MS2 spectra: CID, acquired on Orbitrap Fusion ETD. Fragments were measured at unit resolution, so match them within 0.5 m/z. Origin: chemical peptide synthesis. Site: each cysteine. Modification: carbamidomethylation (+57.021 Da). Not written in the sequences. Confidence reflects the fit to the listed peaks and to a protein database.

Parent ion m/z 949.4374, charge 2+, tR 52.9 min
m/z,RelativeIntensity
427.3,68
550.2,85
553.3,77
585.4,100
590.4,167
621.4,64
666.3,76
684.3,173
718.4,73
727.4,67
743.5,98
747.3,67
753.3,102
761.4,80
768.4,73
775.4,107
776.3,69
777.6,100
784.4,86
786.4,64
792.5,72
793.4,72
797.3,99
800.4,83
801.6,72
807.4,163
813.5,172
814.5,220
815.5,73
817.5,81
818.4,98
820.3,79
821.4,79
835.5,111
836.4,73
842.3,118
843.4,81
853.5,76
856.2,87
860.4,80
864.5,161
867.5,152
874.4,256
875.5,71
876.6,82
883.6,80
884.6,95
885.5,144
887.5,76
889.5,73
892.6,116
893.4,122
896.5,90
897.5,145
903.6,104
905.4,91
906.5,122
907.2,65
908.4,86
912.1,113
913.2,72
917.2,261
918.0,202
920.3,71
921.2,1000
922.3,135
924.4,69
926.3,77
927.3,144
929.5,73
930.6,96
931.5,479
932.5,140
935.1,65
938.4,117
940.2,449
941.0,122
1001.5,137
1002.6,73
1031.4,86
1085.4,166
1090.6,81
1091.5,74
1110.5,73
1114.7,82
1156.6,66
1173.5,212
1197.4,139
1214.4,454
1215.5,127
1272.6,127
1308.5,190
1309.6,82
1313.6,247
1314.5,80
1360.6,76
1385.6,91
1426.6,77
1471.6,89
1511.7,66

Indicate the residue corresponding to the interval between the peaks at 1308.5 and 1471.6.
Gap of 163.1 observed, consistent with residue mass 163.1 for tyrosine (Y).

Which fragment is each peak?
m/z 427.3: y4
m/z 585.4: b5
m/z 590.4: y5
m/z 666.3: b6-H2O
m/z 684.3: b6
m/z 753.3: y6
m/z 835.5: y14++
m/z 867.5: y7
m/z 938.4: y8
m/z 940.2: precursor-H2O++
m/z 1031.4: b9
m/z 1085.4: y9
m/z 1197.4: y10-NH3
m/z 1214.4: y10
m/z 1215.5: y10 isotope
m/z 1308.5: b11
m/z 1309.6: b11 isotope
m/z 1313.6: y11
m/z 1314.5: y11 isotope
m/z 1426.6: y12
m/z 1471.6: b12

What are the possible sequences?
DLDQLVEM[+15.9949]ANYYALSH
Conf.: very strong, 99%